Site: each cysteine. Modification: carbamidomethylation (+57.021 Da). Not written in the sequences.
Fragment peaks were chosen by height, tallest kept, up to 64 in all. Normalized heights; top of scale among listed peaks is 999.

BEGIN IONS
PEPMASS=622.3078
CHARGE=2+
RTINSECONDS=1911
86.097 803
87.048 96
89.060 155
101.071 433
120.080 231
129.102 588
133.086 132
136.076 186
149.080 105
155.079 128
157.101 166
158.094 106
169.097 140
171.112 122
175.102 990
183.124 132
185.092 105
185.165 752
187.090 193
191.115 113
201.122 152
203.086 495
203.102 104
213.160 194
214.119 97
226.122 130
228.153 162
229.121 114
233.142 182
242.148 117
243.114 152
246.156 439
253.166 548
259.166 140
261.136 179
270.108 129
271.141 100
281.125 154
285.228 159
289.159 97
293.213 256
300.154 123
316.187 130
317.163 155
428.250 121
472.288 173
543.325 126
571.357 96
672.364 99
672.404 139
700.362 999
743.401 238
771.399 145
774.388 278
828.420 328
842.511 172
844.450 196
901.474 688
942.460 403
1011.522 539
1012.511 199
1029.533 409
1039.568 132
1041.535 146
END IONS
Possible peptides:
  AMVNGAPLEDAR (confidence 99%)
PTMs: none | Elemental formula: C51H86N16O18S | Explained intensity: 25% | Backbone bonds with an ion: 6 of 11 | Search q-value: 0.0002 | Measured neutral mass: 1242.601 Da
Annotated peaks: Imm-L/I 86.097, y1-NH3 158.094, b2 203.086, y2 246.156, internal VNG 271.141, y6 700.362, y7 771.399, y8 828.420, y9 942.460, y10 1041.535

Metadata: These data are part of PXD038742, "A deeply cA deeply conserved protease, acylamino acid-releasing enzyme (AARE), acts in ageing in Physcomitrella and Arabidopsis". Protonema extracts; anti-GFP (GFP-Trap) immunoprecipitation of Citrine-tagged AARE; SDS-PAGE band excision or on-bead trypsin digestion, C18 StageTips; nanoLC-MS/MS on Orbitrap Q Exactive Plus; Mascot and MaxQuant label-free quantification. The sample: organism: Physcomitrella patens. The peptides come from proteins digested with trypsin.